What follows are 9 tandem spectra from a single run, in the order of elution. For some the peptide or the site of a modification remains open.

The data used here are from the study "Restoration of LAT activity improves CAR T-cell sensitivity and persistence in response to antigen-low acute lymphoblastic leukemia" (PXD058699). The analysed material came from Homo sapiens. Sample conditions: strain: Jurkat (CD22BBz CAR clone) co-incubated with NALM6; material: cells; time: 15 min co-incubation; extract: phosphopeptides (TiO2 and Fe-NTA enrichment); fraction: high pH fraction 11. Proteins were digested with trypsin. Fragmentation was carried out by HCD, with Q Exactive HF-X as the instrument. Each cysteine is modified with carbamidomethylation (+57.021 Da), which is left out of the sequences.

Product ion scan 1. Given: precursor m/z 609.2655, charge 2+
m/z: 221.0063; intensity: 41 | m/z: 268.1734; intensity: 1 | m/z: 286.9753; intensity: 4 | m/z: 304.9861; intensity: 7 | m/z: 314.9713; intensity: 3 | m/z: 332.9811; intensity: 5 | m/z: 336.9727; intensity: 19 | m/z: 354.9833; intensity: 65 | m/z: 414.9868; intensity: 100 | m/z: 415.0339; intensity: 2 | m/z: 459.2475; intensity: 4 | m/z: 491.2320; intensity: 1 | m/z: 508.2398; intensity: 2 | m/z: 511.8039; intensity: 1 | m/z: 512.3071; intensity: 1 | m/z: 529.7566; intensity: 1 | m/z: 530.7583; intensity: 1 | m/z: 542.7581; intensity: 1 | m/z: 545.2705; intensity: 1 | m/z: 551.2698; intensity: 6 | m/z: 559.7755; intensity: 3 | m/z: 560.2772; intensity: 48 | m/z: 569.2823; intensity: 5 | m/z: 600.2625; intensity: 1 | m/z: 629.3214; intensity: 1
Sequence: SDR(+6)GS(ph)HSHSR(+6)
Reliability: 40%
Also possible: none found
Ions assigned: [(268.17, "y2"), (629.32, "y5"), (508.24, "y8++"), (459.25, "y8-H3PO4++"), (491.23, "b5-H3PO4"), (560.28, "precursor-H3PO4++"), (600.26, "precursor-H2O++")]

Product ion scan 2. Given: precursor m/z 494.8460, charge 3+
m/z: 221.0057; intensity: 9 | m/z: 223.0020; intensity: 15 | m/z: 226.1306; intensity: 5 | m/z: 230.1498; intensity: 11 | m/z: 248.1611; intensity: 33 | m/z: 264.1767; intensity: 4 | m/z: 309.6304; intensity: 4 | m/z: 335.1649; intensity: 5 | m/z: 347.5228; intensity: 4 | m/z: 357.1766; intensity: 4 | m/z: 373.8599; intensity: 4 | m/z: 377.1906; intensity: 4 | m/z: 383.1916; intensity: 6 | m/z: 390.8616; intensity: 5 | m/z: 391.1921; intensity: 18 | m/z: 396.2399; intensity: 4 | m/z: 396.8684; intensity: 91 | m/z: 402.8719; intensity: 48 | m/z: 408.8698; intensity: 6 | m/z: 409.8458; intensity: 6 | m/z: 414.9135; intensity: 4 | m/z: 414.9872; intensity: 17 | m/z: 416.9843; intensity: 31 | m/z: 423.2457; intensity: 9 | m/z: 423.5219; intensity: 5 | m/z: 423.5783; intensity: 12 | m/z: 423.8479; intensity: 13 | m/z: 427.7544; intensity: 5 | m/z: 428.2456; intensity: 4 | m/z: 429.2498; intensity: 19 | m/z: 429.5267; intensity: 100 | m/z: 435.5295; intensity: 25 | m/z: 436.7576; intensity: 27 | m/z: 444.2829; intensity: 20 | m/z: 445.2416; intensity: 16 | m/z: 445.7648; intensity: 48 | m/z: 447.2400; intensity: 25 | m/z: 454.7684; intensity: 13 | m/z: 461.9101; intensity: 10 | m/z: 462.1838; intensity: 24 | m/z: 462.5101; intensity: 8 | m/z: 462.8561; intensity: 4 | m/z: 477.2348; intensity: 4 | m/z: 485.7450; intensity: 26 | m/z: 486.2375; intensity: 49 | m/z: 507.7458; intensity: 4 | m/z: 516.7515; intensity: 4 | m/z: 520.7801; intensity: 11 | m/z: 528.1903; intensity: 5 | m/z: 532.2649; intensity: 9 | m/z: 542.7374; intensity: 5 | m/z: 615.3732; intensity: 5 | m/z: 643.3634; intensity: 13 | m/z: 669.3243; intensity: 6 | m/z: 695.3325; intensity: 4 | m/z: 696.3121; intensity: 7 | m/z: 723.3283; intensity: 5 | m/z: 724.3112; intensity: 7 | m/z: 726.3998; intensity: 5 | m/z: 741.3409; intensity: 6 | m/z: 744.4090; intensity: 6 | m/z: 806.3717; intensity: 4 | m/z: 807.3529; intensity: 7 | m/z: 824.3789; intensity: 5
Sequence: S(ph)RS(ph)RS(ph)HGYHR
Reliability: 40%
Also possible: none found
Ions assigned: [(532.26, "y4"), (669.32, "y5"), (335.16, "y5++"), (226.13, "b2-H3PO4"), (462.18, "precursor-H3PO4+++")]

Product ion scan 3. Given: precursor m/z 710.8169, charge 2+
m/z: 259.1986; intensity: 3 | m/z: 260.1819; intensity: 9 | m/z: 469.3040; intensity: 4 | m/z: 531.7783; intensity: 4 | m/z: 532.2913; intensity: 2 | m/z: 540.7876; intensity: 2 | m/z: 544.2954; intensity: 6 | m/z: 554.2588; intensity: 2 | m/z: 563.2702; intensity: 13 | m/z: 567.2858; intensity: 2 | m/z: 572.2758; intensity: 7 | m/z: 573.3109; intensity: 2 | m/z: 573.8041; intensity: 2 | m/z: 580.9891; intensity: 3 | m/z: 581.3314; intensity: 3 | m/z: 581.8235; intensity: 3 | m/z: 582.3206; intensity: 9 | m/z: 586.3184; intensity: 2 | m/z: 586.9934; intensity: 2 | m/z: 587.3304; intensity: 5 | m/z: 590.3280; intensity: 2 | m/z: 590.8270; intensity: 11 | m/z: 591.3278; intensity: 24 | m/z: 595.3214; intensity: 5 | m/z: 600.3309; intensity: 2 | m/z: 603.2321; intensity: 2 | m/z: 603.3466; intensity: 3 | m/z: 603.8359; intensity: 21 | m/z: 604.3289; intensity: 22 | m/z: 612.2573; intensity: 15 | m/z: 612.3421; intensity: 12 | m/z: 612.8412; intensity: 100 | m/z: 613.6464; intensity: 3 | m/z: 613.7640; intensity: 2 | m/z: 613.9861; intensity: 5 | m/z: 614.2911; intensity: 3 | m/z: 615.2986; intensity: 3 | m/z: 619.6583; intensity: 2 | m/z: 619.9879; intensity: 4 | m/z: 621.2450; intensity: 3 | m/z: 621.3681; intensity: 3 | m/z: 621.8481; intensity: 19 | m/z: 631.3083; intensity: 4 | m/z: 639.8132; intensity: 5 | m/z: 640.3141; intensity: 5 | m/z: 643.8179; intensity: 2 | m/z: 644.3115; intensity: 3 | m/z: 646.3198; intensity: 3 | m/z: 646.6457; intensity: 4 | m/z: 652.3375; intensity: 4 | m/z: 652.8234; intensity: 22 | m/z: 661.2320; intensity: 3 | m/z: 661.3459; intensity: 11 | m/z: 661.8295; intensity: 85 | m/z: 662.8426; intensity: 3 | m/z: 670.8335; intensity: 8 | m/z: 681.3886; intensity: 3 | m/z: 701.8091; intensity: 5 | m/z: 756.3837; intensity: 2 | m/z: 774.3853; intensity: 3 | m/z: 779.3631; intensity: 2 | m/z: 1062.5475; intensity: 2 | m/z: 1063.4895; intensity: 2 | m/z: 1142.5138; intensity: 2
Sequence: R(+6)PNTS(ph)PDR(+6)GS(ph)R(+6)
Reliability: 65%
Also possible: R(+6)PNT(ph)SPDR(+6)GS(ph)R(+6) (10%)
Positional isomers that this scan does not fully resolve.
Ions assigned for the leading candidate: [(567.29, "y4"), (779.36, "y6"), (260.18, "b2"), (469.30, "y4-H3PO4"), (681.39, "y6-H3PO4"), (1063.49, "y9-H3PO4"), (621.25, "y10-NH3++"), (544.30, "b5-H3PO4"), (756.38, "b7-H3PO4"), (1142.51, "b10-H3PO4"), (661.83, "precursor-H3PO4++"), (701.81, "precursor-H2O++")]

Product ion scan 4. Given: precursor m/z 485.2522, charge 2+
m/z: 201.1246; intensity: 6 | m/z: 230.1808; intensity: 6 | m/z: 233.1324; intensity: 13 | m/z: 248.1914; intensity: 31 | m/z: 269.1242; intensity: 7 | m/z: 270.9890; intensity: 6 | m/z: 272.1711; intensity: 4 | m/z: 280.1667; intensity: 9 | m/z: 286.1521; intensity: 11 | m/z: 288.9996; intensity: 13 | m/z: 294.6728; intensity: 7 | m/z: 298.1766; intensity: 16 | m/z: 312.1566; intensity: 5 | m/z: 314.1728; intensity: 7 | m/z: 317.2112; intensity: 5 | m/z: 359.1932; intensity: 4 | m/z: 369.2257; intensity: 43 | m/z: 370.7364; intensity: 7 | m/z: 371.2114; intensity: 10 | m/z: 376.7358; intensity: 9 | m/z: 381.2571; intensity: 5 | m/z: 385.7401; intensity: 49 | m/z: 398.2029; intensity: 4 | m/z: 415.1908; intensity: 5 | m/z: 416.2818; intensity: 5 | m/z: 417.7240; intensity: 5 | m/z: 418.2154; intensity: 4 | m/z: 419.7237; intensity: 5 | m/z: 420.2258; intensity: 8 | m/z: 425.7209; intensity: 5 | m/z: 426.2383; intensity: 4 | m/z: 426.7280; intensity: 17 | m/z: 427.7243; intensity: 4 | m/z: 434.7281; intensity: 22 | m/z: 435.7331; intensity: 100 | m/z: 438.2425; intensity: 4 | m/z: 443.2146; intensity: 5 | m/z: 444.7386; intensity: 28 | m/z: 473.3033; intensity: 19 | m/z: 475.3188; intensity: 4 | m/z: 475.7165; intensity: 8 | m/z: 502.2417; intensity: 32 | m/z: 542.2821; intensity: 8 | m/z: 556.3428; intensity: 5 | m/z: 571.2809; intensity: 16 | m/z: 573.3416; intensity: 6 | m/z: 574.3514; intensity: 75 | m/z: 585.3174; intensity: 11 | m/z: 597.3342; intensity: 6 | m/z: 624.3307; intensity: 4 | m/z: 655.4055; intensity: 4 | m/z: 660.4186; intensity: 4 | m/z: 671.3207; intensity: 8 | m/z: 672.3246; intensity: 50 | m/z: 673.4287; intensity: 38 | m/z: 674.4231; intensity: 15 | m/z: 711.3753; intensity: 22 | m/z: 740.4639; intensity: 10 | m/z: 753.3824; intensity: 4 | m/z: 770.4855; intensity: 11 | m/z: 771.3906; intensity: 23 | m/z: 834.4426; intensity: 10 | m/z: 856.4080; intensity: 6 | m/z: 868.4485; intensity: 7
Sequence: TPVTGVS(ph)PK(+4)
Reliability: 99%
Also possible: none found
Molecular formula: C39H65[2H]4N10O16P
Matched intensity: 40%
Protein match: Zinc finger protein 587B (ZNF587B, E7ETH6)
Stretches of unproven order: G5-V6, P8-K9
Ions assigned: [(248.19, "y2"), (415.19, "y3"), (571.28, "y5"), (672.32, "y6"), (771.39, "y7"), (868.45, "y8"), (434.73, "y8++"), (298.18, "b3"), (230.18, "y2-H2O"), (317.21, "y3-H3PO4"), (416.28, "y4-H3PO4"), (473.30, "y5-H3PO4"), (574.35, "y6-H3PO4"), (753.38, "y7-H2O"), (385.74, "y8-H3PO4++"), (425.72, "y8-H2O++"), (280.17, "b3-H2O"), (624.33, "b7-H3PO4"), (201.12, "int VT")]

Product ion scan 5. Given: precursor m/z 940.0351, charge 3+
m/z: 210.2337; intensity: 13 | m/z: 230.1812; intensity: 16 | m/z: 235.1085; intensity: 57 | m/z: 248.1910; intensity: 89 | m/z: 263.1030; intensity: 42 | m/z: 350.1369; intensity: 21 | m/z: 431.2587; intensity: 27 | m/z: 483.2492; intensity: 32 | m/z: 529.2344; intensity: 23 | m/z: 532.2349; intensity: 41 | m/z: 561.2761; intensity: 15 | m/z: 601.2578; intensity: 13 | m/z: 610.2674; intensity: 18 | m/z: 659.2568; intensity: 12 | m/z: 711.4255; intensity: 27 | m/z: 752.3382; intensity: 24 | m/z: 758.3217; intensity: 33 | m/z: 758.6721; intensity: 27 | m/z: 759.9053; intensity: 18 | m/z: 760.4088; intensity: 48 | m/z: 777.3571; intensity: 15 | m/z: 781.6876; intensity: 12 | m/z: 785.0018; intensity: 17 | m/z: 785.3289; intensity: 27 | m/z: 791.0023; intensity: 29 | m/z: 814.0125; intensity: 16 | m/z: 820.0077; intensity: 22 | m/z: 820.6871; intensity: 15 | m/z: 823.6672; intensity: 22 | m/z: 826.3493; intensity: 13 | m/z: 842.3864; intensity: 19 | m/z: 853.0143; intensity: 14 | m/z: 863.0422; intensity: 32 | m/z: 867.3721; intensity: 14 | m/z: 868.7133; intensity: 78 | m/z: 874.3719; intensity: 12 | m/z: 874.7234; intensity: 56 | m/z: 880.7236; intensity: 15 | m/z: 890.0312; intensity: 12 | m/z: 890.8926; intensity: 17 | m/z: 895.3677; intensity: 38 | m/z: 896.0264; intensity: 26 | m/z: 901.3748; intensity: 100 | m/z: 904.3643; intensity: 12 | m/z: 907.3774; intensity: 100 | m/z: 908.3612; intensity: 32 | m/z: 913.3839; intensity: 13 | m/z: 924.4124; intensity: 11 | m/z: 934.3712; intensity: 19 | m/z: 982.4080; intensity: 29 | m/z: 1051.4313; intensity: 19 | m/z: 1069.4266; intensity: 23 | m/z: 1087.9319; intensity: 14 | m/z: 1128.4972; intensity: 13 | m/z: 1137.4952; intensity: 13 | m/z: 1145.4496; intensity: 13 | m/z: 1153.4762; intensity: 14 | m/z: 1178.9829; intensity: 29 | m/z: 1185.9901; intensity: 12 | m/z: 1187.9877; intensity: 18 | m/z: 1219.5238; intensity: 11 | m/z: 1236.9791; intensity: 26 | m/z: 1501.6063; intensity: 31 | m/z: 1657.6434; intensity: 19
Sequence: DFSPSSHHSSPGYDSS(ph)PCR(+6)DNS(ph)PK(+4)
Reliability: 85%
Also possible: DFSPSSHHSSPGYDS(ph)SPCR(+6)DNS(ph)PK(+4) (10%)
Positional isomers that this scan does not fully resolve.
Molecular formula: C103[13C]6H156[2H]4N34O48P2S
Matched intensity: 50%
Protein match: Transcription factor HIVEP2 (HIVEP2, P31629)
Stretches of unproven order: D1-F2, P4-H7, P11-D14, S15-S16, P17-R19, N21-S22, P23-K24
Ions assigned for the leading candidate: [(248.19, "y2"), (529.23, "y4"), (532.23, "y8++"), (659.26, "y10++"), (823.67, "y21+++"), (263.10, "b2"), (350.14, "b3"), (758.32, "b7"), (895.37, "b8"), (982.41, "b9"), (1069.43, "b10"), (1501.61, "b14"), (1087.93, "b19++"), (1145.45, "b20++"), (230.18, "y2-H2O"), (431.26, "y4-H3PO4"), (483.25, "y8-H3PO4++"), (1219.52, "y10-H3PO4"), (610.27, "y10-H3PO4++"), (826.35, "y14-H3PO4++"), (913.38, "y16-H3PO4++"), (1137.50, "y20-H3PO4++"), (1185.99, "y21-H3PO4++"), (1051.43, "b10-H2O"), (1657.64, "b16-H3PO4"), (1153.48, "b21-H3PO4++"), (1236.98, "b22-H3PO4++"), (235.11, "a2"), (907.38, "precursor-H3PO4+++"), (934.37, "precursor-NH3+++")]

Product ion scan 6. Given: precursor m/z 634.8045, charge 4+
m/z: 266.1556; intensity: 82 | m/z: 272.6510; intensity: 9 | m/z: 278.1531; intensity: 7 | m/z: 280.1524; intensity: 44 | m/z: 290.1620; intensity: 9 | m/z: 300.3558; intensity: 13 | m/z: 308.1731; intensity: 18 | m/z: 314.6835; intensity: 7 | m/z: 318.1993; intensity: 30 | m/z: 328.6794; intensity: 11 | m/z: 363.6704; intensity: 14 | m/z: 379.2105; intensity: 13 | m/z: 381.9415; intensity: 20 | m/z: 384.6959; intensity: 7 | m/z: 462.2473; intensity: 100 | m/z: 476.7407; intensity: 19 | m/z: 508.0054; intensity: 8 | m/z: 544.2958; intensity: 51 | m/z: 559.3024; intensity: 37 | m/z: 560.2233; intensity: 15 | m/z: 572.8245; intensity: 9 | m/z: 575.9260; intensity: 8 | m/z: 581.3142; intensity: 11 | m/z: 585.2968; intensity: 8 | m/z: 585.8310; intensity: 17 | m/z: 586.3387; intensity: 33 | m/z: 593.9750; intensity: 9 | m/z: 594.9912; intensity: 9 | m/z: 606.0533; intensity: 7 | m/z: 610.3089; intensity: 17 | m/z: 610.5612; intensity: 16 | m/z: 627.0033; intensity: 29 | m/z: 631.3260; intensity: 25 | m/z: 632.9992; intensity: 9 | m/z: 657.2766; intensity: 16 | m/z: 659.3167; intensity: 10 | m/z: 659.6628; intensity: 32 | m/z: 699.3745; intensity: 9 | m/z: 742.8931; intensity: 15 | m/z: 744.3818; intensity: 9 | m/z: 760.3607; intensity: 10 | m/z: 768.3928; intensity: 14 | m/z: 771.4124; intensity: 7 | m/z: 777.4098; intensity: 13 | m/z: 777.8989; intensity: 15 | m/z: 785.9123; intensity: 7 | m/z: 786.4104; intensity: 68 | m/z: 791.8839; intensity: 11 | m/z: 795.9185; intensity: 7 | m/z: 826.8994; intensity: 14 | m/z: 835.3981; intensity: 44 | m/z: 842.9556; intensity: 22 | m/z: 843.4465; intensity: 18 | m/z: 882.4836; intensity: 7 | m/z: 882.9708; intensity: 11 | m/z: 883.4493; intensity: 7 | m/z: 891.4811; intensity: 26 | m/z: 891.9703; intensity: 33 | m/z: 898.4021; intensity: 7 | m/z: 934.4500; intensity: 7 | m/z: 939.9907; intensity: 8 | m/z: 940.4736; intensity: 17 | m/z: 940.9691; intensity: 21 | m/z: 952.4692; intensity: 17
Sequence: HGLAT(ph)PPLSSTLR(+6)S(ph)PSHSPEHR(+6)
Reliability: 90%
Also possible: HGLAT(ph)PPLSST(ph)LR(+6)SPSHSPEHR(+6) (5%)
Positional isomers that this scan does not fully resolve.
Molecular formula: C89[13C]12H164N34O38P2
Matched intensity: 61%
Protein match: Centrosomal protein of 135 kDa (CEP135, Q66GS9)
Stretches of unproven order: H1-L3, P7-L8, S10-S14, P15-S16, P19-E20, H21-R22
Ions assigned for the leading candidate: [(318.20, "y2"), (544.30, "y4"), (272.65, "y4++"), (631.33, "y5"), (768.39, "y6"), (384.70, "y6++"), (952.47, "y8"), (476.74, "y8++"), (791.88, "y13++"), (835.40, "y14++"), (940.47, "y16++"), (659.66, "y17+++"), (308.17, "b3"), (379.21, "b4"), (560.22, "b5"), (657.28, "b6"), (934.45, "y8-H2O"), (699.37, "y12-H3PO4++"), (742.89, "y13-H3PO4++"), (786.41, "y14-H3PO4++"), (842.96, "y15-H3PO4++"), (891.48, "y16-H3PO4++"), (290.16, "b3-H2O"), (462.25, "b5-H3PO4"), (559.30, "b6-H3PO4"), (280.15, "b6-H3PO4++"), (328.68, "b7-H3PO4++"), (610.31, "precursor-H3PO4++++"), (610.56, "precursor-H3PO4++++ 13C"), (940.97, "y16++ 13C")]

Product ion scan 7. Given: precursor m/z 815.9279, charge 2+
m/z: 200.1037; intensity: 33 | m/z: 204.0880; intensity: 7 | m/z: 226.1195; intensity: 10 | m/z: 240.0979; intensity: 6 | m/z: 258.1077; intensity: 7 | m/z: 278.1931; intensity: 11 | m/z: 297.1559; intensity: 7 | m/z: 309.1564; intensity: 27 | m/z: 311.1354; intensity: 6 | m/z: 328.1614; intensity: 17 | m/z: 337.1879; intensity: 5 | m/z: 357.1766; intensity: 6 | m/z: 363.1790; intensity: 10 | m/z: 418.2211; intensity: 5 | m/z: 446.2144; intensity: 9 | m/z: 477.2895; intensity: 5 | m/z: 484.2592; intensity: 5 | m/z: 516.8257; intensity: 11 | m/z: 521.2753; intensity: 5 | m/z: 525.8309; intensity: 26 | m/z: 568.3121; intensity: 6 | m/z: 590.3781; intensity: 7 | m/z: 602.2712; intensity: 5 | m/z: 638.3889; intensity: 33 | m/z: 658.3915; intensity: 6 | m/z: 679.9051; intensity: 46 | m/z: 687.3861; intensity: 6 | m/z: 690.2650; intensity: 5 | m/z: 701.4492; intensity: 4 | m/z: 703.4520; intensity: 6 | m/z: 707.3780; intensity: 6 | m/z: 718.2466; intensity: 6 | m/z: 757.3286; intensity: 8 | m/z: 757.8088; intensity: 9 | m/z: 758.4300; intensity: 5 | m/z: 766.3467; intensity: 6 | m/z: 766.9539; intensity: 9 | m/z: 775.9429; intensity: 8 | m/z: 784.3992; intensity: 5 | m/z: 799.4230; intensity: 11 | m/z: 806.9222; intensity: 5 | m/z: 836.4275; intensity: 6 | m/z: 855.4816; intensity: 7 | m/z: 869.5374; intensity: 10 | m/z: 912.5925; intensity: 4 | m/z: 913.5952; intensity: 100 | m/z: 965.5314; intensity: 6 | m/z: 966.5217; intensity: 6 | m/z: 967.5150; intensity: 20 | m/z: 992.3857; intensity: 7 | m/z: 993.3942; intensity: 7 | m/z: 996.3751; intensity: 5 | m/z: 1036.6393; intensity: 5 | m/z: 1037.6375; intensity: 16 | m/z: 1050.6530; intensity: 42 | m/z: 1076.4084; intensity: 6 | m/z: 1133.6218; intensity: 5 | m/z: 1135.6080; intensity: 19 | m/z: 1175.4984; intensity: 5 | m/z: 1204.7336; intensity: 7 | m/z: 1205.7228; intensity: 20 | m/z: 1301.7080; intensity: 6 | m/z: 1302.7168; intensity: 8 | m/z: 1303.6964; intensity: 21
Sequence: SST(ph)PQHPLLLAQPR(+6)
Reliability: 85%
Also possible: S(ph)STPQHPLLLAQPR(+6) (10%)
Positional isomers that this scan does not fully resolve.
Molecular formula: C62[13C]6H114N21O23P
Matched intensity: 40%
Protein match: Histone-lysine N-methyltransferase, H3 lysine-79 specific (DOT1L, Q8TEK3)
Stretches of unproven order: S1-T3, P4-Q5, P7-L8, A11-Q12, P13-R14
Ions assigned for the leading candidate: [(278.19, "y2"), (477.29, "y4"), (590.38, "y5"), (703.45, "y6"), (913.60, "y8"), (1050.65, "y9"), (525.83, "y9++"), (638.39, "y11++"), (679.91, "y12-H3PO4++"), (258.11, "b3-H3PO4"), (806.92, "precursor-H2O++"), (297.16, "int AQP"), (363.18, "int PQH")]

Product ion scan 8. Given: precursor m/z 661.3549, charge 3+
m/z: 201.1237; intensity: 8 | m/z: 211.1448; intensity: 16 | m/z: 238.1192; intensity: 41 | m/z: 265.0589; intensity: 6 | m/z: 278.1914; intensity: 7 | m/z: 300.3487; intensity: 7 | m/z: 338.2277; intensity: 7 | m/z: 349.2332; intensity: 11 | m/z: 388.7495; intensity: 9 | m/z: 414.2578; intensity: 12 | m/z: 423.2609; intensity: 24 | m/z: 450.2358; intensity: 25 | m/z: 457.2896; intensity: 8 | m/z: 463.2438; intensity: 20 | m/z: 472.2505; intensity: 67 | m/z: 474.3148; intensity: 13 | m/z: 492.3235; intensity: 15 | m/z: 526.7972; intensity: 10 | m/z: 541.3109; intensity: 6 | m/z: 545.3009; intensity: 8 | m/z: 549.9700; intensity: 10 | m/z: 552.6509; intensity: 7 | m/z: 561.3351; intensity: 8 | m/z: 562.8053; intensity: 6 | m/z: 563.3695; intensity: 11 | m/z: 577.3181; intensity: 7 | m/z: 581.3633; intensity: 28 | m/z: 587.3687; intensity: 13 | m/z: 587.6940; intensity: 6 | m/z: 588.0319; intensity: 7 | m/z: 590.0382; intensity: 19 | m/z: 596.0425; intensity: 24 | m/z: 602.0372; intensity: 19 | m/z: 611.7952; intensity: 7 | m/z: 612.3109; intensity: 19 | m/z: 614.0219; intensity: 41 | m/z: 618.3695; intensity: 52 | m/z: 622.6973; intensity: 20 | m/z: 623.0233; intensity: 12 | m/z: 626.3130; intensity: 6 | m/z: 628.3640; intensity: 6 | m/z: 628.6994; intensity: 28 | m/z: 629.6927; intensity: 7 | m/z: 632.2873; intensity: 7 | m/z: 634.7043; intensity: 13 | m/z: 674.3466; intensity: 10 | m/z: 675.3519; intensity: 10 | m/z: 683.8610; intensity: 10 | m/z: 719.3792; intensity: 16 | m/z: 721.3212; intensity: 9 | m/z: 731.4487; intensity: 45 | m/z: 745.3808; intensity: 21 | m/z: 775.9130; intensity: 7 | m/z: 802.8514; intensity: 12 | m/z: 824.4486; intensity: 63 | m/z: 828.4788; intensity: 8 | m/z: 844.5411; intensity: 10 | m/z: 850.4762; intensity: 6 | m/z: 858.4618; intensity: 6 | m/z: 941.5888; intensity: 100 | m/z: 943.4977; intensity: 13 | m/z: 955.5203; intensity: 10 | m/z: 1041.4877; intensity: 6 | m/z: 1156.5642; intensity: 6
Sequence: ALPR(+6)R(+6)S(ph)TS(ph)PIIGSPPVR(+6)
Reliability: 85%
Also possible: ALPR(+6)R(+6)ST(ph)S(ph)PIIGSPPVR(+6) (10%)
Positional isomers that this scan does not fully resolve.
Molecular formula: C61[13C]18H140N26O28P2
Matched intensity: 38%
Protein match: Protein PAT1 homolog 1 (PATL1, Q86TB9)
Stretches of unproven order: A1-S8, P14-R17
Ions assigned for the leading candidate: [(474.31, "y4"), (561.34, "y5"), (618.37, "y6"), (731.45, "y7"), (844.54, "y8"), (941.59, "y9"), (1041.49, "b8"), (626.31, "b10++"), (457.29, "y4-NH3"), (414.26, "y8-NH3++"), (850.48, "y15-H3PO4++"), (338.23, "b6-H3PO4++"), (388.75, "b7-H3PO4++"), (943.50, "b8-H3PO4"), (472.25, "b8-H3PO4++"), (577.32, "b10-H3PO4++"), (674.35, "b11-NH3++"), (628.70, "precursor-H3PO4+++")]

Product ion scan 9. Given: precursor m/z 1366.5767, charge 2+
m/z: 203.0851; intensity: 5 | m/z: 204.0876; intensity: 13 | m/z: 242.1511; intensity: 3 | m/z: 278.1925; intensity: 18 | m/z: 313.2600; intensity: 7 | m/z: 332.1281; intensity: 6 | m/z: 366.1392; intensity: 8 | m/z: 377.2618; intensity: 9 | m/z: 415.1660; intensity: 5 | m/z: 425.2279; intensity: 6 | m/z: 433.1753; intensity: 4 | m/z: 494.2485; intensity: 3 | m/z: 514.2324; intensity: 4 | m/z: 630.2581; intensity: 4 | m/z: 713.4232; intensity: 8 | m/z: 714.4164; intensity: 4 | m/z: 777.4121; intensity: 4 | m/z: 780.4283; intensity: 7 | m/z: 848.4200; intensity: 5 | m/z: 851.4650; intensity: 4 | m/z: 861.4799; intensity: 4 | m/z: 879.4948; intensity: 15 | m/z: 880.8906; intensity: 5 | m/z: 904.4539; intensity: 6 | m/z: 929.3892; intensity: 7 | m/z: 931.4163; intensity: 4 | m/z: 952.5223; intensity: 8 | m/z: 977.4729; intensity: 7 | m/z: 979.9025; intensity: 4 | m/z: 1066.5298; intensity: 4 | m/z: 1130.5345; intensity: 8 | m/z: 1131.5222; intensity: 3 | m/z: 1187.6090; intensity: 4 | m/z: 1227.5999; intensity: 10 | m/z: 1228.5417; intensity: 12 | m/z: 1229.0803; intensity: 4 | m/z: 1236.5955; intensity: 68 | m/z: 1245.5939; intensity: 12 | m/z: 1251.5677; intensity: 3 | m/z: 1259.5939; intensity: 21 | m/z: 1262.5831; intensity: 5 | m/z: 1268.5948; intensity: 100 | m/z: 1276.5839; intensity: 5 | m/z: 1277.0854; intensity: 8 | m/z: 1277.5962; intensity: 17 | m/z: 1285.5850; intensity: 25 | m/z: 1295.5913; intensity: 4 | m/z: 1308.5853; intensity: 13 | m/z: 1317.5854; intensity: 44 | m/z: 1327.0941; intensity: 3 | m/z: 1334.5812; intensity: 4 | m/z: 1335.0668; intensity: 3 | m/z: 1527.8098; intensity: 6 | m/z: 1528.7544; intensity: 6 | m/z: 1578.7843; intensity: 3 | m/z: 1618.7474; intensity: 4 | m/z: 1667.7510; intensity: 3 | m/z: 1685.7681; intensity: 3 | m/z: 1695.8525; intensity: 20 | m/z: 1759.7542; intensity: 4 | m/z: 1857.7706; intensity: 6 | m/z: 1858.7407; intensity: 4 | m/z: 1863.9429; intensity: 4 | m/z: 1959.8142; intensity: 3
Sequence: AYLQSITPQGYS(ph)DSEER(+6)ES(ph)M(ox)PR(+6)
Reliability: 60%
Also possible: AYLQSITPQGY(ph)SDSEER(+6)ES(ph)M(ox)PR(+6) (10%); AYLQSITPQGYS(ph)DS(ph)EER(+6)ESM(ox)PR(+6) (10%)
Positional isomers that this scan does not fully resolve.
Ions assigned for the leading candidate: [(278.19, "y2"), (425.23, "y3"), (777.41, "b7"), (494.25, "y4-H3PO4"), (1130.53, "y9-H3PO4"), (1857.77, "y15-H3PO4"), (929.39, "y15-H3PO4++"), (979.90, "y16-H3PO4++"), (1317.59, "precursor-H3PO4++")]